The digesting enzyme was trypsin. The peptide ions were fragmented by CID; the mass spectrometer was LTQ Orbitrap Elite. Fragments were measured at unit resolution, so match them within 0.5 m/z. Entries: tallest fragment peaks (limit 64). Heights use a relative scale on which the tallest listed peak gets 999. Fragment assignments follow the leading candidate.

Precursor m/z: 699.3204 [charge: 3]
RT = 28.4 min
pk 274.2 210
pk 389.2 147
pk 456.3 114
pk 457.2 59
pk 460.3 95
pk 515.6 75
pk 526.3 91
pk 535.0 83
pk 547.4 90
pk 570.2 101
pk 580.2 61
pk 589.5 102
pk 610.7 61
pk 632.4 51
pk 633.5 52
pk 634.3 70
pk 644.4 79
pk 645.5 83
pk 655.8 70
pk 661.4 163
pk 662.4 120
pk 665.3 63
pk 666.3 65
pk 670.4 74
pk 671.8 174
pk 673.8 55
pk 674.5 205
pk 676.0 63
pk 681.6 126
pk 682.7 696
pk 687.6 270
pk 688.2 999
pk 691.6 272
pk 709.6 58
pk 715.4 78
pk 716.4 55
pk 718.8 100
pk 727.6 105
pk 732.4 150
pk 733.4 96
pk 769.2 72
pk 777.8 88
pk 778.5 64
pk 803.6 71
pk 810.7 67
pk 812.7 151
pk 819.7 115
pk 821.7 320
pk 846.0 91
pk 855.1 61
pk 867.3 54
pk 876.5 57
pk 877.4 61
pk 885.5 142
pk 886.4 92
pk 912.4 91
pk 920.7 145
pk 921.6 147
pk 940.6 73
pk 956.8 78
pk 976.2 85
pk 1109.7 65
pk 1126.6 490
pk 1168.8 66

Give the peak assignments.
m/z 389.2: y3
m/z 460.3: y4
m/z 547.4: y5
m/z 274.2: y5^2
m/z 661.4: y6
m/z 732.4: y7
m/z 691.6: y13^2
m/z 777.8: y15^2
m/z 920.7: y18^2
m/z 456.3: b5
m/z 632.4: b13^2
m/z 682.7: b14^2
m/z 526.3: b6-NH3
m/z 673.8: b14-H2O^2

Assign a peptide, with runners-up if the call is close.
{"ANAAQSTADQAM(ox)STANSANQK": "99%"}

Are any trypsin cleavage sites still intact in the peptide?
No.